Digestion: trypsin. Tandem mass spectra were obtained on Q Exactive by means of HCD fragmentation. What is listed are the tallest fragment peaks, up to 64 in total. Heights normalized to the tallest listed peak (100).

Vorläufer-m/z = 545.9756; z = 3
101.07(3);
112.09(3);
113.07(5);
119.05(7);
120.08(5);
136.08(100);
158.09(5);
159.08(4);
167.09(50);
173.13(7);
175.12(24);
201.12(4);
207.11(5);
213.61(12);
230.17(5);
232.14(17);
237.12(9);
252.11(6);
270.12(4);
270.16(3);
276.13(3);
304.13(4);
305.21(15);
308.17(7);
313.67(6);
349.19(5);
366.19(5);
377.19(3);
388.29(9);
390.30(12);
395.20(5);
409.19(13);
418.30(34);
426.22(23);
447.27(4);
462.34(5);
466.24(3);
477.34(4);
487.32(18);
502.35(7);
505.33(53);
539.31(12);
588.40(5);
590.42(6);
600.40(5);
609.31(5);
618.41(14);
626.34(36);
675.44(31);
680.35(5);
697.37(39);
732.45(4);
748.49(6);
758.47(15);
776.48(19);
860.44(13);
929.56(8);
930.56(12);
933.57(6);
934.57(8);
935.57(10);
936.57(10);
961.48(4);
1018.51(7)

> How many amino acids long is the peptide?
12 residues in total.

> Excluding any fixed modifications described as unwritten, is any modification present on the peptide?
Yes. Reportable: a TMTpro tag on the N-terminus and carbamidomethylation on H10.

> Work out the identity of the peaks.
ion	m/z
y1	175.12
y2	232.14
y3	426.22
y3++	213.61
y4	539.31
y4++	270.16
y5	626.34
y5++	313.67
y6	697.37
y6++	349.19
y7	860.44
y8	961.48
y9	1018.51
b1	418.30
b2	505.33
b3	618.41
b4	675.44
b5	776.48
y1-NH3	158.09
y3-NH3	409.19
y5-NH3	609.31
y6-NH3	680.35
b2-H2O	487.32
b3-H2O	600.40
b5-H2O	758.47
a1	390.30
a2	477.34
a3	590.42
a5	748.49
internal-GT	159.08
internal-SL-CO	173.13
internal-SL	201.12
internal-H[Carbamidomethyl]G	252.11
internal-LH[Carbamidomethyl]	308.17
internal-SLH[Carbamidomethyl]-H2O	377.19
internal-SLH[Carbamidomethyl]	395.20
internal-ASLH[Carbamidomethyl]	466.24
R-NH3 immonium	112.09
Y immonium	136.08
whole tag	305.21

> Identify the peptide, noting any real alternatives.
[TMTpro]-LSLGTYASLH[Carbamidomethyl]GR - 90%